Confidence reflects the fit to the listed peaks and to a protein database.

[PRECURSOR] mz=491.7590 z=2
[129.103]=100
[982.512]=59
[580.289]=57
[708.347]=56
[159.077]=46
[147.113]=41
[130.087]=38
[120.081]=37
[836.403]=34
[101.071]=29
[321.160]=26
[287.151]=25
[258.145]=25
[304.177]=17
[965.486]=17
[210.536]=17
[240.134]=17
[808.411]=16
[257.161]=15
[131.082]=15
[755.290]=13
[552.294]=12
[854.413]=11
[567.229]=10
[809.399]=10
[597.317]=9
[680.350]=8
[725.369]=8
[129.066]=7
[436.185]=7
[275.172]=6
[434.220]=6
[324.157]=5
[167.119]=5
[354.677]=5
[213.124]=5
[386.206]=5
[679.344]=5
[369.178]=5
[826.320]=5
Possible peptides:
1) FRFEQQK (prob. 0.99)
Mods: none | Elemental formula: C45H67N13O12 | Intensity explained: 72% | Bond coverage: 4 of 6 | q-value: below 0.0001 | Protein: Translation initiation factor IF-3 (infC, P55872) | Location: 66-72 | Protein's organism: Bacillus subtilis | Observed mass: 981.503 Da
What each peak is:
147.113  y_1
275.172  y_2
679.344  y_5
304.177  b_2
580.289  b_4
708.347  b_5
354.677  b_5++
836.403  b_6
129.103  y_1-H2O
130.087  y_1-NH3
257.161  y_2-H2O
258.145  y_2-NH3
386.206  y_3-NH3
287.151  b_2-NH3
434.220  b_3-NH3
552.294  a_4
680.350  a_5
808.411  a_6
982.512  parent
101.071  imm. Q
120.081  imm. F

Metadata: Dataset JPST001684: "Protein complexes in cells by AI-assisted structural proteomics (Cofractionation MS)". Species of origin: Bacillus subtilis subsp. subtilis str. 168. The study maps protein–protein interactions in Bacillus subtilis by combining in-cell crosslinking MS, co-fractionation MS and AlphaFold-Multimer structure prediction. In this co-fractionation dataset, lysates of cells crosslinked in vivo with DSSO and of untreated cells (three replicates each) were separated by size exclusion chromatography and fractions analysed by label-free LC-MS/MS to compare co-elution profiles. B. subtilis 168 cells crosslinked in cell with DSSO or untreated, lysed, native size-exclusion co-fractionation, trypsin digestion, C18 cleanup; label-free LC-MS/MS on Q Exactive HF with Ultimate 3000, 90 min gradient; MaxQuant peak lists. Experimental condition: strain: 168. Proteolysis was carried out with trypsin.